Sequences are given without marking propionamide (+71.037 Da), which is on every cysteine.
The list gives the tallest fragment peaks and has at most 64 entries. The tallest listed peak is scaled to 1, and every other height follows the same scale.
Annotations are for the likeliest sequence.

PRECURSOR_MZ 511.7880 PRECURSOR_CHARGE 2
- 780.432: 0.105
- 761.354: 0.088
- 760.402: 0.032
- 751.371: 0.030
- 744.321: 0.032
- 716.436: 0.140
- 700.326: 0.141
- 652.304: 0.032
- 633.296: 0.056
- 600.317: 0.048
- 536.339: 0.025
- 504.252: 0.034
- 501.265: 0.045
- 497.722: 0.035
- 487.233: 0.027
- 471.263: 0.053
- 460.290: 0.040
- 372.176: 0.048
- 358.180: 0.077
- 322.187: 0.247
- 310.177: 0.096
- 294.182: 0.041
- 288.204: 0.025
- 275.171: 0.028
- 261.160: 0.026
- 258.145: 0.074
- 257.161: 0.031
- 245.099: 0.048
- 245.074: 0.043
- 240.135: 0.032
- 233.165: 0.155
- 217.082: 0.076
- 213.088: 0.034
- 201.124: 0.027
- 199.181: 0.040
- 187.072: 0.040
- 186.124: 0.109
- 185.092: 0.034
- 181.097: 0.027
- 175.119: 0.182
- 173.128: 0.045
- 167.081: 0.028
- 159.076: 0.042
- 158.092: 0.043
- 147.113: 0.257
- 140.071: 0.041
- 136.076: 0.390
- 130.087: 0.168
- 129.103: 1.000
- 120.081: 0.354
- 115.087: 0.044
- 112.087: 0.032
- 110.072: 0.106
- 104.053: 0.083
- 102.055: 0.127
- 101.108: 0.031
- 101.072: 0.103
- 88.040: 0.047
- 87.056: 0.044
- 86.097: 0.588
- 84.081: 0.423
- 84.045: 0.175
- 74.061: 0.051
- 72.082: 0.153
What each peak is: 84.081: immonium K-NH3; 86.097: immonium L/I; 87.056: a2; 101.108: immonium K; 104.053: immonium M; 129.103: y1-H2O; 130.087: y1-NH3; 136.076: immonium Y; 147.113: y1; 310.177: y2; 322.187: b4-H2O; 358.180: internal-PM[Oxidation]I; 471.263: internal-PM[Oxidation]II; 487.233: b5; 536.339: y4; 600.317: b6; 716.436: y6-CH4SO; 780.432: y6
Candidate sequences:
1. GGKPM[Oxidation]IIYK	secure, 99%
Modifications: oxidation on M5
Elemental formula: C47H79N11O12S
Monoisotopic mass: 1021.5630 Da
Matched intensity: 55%
Bond coverage: 5 of 8
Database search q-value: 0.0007
Protein's organism: Homo sapiens
Measured neutral mass: 1021.561 Da
Order not fixed by the main ion series: G1-K3, P4-M5

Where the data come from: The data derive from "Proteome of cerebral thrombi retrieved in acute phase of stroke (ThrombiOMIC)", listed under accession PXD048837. Species sampled: Homo sapiens. Experimental condition: material: cerebral thrombus; clinical group: acute ischemic stroke with large vessel occlusion; treatment: mechanical thrombectomy; extract: gel portion 130-40 kDa, in-gel tryptic digest. The proteins were cleaved with trypsin. The instrument in this experiment was Q Exactive; ions were fragmented by HCD.